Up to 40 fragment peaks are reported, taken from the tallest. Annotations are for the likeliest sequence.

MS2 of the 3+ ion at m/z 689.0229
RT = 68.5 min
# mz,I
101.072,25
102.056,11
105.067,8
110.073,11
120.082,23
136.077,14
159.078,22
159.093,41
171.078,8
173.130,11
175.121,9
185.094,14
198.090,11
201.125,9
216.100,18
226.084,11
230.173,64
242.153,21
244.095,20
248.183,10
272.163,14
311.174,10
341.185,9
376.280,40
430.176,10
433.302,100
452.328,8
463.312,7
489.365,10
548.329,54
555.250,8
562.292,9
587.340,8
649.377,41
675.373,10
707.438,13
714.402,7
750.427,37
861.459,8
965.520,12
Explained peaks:
101.072	Q immonium
102.056	E immonium
159.078	b2
159.093	W immonium
173.130	SI-CO internal
198.090	QS-H2O internal
201.125	SI internal
216.100	QS internal
226.084	NE-H2O internal
230.173	whole tag
242.153	LQ internal
244.095	NE internal
272.163	b3
376.280	y1
430.176	NEW internal
433.302	y2
548.329	y3
649.377	y4
750.427	y5
861.459	y6-NH3
965.520	y7
Potential peptides:
- SALQSINEWASQTTDGK(tmt): 99%
Modifications: a TMT 6/10/11-plex tag on K17
Error: +6.9 ppm
Explained intensity: 75%
Bond coverage: 8 of 16

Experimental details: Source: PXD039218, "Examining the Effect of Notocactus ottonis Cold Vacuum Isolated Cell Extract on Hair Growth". Topical application of a cactus (Notocactus ottonis) cell extract, minoxidil (positive control) or vehicle was tested for hair growth in mice. Back skin was sampled at 1, 2 and 3 weeks for TMT-based proteomics. Sample conditions: organism: Mus musculus; material: skin; treatment: vehicle (propylene glycol, ethanol, water); time: 1 week; fraction: 4. Digestion: trypsin. Measured on Q Exactive (HCD).